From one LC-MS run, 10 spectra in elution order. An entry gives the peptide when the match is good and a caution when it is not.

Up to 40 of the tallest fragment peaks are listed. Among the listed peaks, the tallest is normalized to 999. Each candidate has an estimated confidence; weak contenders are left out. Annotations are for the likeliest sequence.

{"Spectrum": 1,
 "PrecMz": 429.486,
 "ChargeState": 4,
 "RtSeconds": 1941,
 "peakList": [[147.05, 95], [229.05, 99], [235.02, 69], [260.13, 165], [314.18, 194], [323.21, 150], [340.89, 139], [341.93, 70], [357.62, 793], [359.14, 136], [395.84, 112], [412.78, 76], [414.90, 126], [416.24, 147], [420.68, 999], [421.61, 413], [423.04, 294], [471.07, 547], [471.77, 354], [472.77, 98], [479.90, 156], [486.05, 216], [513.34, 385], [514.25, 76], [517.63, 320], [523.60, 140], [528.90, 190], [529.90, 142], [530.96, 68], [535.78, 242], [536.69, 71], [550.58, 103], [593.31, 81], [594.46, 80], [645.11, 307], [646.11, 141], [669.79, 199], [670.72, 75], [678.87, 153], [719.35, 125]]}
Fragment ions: y1 +K (147.05) | y2 +L (260.13) | y3 +V (359.14) | y6 +DGN (645.11) | y6²⁺ (323.21) | b4 (486.05) | b8²⁺ (471.07) | b9²⁺ +E (535.78) | b10²⁺ +D (593.31) | b10³⁺ (395.84) | b11³⁺ +G (414.90) | b12²⁺ +N (678.87) | b7-H2O²⁺ (412.78) | b12-H2O²⁺ (669.79) | b13-H2O²⁺ (719.35) | b9³⁺ or b6²⁺ (357.62) | b14³⁺ or y14-H2O³⁺ (523.60) | y6 13C (646.11)
Likeliest peptide: KEEVKVEVEDGNVLK
Estimated probability: 0.99

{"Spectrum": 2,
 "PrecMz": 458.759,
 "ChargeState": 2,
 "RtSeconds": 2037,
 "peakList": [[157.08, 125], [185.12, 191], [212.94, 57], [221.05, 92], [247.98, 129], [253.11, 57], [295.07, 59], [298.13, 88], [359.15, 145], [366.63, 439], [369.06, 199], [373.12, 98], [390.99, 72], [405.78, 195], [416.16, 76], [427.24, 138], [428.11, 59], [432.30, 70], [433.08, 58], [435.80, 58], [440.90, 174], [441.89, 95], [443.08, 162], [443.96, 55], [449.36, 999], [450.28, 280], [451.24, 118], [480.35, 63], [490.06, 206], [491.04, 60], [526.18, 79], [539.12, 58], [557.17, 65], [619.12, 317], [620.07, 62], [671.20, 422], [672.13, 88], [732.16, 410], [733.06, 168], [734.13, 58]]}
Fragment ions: y3 +ESR (390.99) | y4 +V (490.06) | y5 +E (619.12) | y6 +L (732.16) | y6²⁺ (366.63) | b2 +AL (185.12) | b3 +L (298.13) | b4 +E (427.24) | b5 +V (526.18) | y3-H2O (373.12) | a2 or y1-H2O (157.08) | precursor-H2O²⁺ (449.36) | y4 13C (491.04) | y5 13C (620.07) | y6 13C (733.06)
Likeliest peptide: ALLEVESR
Estimated probability: 0.98

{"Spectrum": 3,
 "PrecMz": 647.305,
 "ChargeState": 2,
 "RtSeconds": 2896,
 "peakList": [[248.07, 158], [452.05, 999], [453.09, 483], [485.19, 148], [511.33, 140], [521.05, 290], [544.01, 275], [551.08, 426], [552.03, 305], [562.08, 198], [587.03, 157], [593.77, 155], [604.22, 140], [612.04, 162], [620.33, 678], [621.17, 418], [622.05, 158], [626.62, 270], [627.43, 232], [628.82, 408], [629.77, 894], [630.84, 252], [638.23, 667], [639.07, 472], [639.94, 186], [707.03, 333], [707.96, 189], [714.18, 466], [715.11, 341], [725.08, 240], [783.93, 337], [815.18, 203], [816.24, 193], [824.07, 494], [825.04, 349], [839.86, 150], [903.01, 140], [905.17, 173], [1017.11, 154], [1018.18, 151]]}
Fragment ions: y2 +TK (248.07) | y4 +GF (452.05) | y5 +V (551.08) | y6 +Y (714.18) | y7 +T (815.18) | y9 +DS (1017.11) | b5-H2O (562.08) | b6-H2O (725.08) | b7-H2O (824.07) | precursor-H2O²⁺ (638.23)
Likeliest peptide: EFDSTYVGFTK
Estimated probability: 0.99

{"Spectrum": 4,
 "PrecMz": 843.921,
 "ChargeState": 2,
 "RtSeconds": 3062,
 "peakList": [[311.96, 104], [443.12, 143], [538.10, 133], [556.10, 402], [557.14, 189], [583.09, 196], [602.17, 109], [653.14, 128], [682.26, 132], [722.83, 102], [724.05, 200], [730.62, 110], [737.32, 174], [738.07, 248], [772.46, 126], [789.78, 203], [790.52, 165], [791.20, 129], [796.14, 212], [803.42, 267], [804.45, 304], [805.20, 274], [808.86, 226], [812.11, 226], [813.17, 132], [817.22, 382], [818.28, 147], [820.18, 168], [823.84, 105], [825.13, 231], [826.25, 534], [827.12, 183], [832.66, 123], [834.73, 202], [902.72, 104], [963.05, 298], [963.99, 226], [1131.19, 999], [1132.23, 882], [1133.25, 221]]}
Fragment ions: y8 (963.05) | y10 +PA (1131.19) | y13²⁺ +EEA (730.62) | b5 (556.10) | b7 +PA (724.05) | b5-H2O (538.10) | b6 or y5 (653.14) | precursor-H2O²⁺ (834.73) | b5 13C (557.14) | y8 13C (963.99) | y10 13C (1132.23)
Likeliest peptide: IIEEAPAPNVTDDFR
Estimated probability: 0.90

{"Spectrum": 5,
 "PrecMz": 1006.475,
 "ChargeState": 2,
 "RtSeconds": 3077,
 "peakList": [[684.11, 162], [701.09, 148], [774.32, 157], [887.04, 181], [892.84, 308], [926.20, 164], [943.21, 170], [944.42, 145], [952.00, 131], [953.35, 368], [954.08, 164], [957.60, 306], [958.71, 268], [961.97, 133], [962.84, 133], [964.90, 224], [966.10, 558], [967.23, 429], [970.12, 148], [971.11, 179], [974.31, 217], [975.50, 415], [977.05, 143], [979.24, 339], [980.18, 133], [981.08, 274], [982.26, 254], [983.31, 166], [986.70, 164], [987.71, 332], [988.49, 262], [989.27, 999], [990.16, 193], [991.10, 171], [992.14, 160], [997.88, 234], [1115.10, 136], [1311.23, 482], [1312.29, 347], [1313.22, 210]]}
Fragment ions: y7 (887.04) | y9 +VE (1115.10) | y11 +PV (1311.23) | y16²⁺ (892.84) | b7-NH3 (684.11) | b7 or y5 (701.09) | y11 13C (1312.29)
Likeliest peptide: QVYGGPVPVVEGEDYTM[+15.9949]R
Estimated probability: 0.90

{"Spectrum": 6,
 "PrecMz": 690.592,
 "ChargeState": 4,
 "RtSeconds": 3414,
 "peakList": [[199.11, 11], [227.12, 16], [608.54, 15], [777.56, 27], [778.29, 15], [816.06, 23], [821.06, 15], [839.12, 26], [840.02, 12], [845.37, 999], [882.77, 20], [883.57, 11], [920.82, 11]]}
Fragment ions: y23³⁺ (816.06) | y24³⁺ +S (845.37) | y25³⁺ +I (882.77) | y24-H2O³⁺ (839.12)
Likeliest peptide: LISDGSGAHAGWYVNYVEVTTTGPHK
Estimated probability: 0.60

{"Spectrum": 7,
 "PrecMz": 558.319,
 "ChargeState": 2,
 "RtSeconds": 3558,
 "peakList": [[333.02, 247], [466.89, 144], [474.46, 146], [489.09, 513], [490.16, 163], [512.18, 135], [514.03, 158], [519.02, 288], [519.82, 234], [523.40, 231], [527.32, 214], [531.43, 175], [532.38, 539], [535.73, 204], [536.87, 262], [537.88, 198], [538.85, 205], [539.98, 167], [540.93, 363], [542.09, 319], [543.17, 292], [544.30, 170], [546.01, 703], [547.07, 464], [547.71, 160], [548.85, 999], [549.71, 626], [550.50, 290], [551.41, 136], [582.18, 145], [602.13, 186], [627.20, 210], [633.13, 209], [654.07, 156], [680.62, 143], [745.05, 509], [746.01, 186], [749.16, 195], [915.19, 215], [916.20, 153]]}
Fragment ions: y3 +DAK (333.02) | y5 +GV (489.09) | y6 +L (602.13) | b6 (627.20) | precursor-H2O²⁺ (548.85) | y5 13C (490.16)
Likeliest peptide: SIAELLGVDAK
Estimated probability: 0.90

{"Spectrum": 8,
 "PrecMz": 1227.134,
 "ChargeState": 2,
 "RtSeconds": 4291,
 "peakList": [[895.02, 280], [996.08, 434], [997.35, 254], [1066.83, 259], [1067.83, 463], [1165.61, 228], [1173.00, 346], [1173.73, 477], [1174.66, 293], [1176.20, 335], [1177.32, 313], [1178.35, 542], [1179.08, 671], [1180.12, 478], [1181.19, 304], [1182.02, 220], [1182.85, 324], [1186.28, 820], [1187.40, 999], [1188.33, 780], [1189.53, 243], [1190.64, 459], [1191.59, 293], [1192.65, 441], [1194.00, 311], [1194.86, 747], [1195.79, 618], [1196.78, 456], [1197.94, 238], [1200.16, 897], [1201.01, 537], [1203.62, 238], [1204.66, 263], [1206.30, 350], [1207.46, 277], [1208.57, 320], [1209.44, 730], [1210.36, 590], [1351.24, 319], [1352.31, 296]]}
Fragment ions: y9 (895.02) | y10 +T (996.08) | y14 (1351.24) | y14 13C (1352.31)
Likeliest peptide: GLLLLAEM[+15.9949]SSAGNLATGDYTAAAVK
Estimated probability: 0.60

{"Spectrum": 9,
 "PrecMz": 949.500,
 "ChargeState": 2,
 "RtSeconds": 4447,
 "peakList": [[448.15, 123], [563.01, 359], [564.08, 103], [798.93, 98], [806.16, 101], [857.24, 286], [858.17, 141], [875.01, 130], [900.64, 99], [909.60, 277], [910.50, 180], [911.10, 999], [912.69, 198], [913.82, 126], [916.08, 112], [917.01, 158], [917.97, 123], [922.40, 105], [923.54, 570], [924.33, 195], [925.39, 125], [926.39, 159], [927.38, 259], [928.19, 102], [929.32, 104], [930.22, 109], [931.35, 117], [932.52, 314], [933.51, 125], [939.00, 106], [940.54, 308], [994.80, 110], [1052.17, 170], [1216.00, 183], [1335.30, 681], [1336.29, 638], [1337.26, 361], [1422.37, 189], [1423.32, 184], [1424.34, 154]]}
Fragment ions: y4 (448.15) | y8 (806.16) | y10 +VF (1052.17) | y13 +PDA (1335.30) | y14 +S (1422.37) | y16²⁺ +QY (857.24) | b5 (563.01) | precursor-H2O²⁺ (940.54) | b5 13C (564.08) | y13 13C (1336.29) | y14 13C (1423.32)
Likeliest peptide: ALQYSPDAVFSTAVTSLK
Estimated probability: 0.90

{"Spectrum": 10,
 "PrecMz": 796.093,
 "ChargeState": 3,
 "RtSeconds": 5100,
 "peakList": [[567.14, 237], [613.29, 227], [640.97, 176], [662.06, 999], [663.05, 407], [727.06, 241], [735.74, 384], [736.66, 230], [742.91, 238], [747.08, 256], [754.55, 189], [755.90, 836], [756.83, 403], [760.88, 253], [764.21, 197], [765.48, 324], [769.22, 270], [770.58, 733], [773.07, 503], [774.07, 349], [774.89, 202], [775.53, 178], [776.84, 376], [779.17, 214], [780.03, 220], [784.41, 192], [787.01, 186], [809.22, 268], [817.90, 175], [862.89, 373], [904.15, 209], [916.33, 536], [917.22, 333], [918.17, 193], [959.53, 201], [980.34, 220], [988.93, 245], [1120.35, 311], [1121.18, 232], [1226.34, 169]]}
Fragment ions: y6 (662.06) | y13²⁺ (735.74) | y14²⁺ +Y (817.90) | b8 (916.33) | b11²⁺ +PLV (613.29) | b15²⁺ (862.89) | b20²⁺ (1120.35) | y13-H2O²⁺ (727.06) | y6 13C (663.05) | b8 13C (917.22)
Likeliest peptide: LLLGENLYPLVEQLEPEM[+15.9949]AAK
Estimated probability: 0.60

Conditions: Digest: trypsin. The fragmentation method was CID. Fragment m/z values are accurate only to about 0.5.